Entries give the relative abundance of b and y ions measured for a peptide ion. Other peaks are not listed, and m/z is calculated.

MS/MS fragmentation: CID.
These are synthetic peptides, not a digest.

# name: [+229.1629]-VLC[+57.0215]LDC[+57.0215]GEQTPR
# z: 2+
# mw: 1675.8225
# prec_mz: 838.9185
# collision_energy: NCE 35
#mz	Int.	label
272.172	40	y2
329.239	300	b1
373.219	30	y3
442.323	220	b2
501.278	200	y4
602.353	240	b3
630.321	20	y5
687.342	120	y6
715.437	160	b4
847.373	999	y7
962.400	250	y8
990.495	100	b6
1047.516	70	b7
1075.484	180	y9
1176.559	330	b8
1235.514	300	y10
1304.618	150	b9
1348.598	480	y11
1405.665	100	b10
1502.718	40	b11

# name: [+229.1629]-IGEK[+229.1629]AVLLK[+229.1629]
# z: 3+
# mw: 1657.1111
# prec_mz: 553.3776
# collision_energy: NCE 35
#mz	Int.	label
301.726	10	y3²⁺
343.254	180	b1
351.260	10	y4²⁺
376.276	450	y1
386.778	30	y5²⁺
400.276	50	b2
443.792	240	b4²⁺
479.310	480	b5²⁺
489.360	430	y2
528.845	849	b6²⁺
529.318	679	b3
565.407	450	y6²⁺
585.387	699	b7²⁺
602.444	559	y3
629.929	60	y7²⁺
641.929	300	b8²⁺
658.439	999	y8²⁺
701.512	210	y4
772.549	120	y5
886.576	10	b4
957.613	20	b5
1056.682	40	b6
1169.766	20	b7
1282.850	10	b8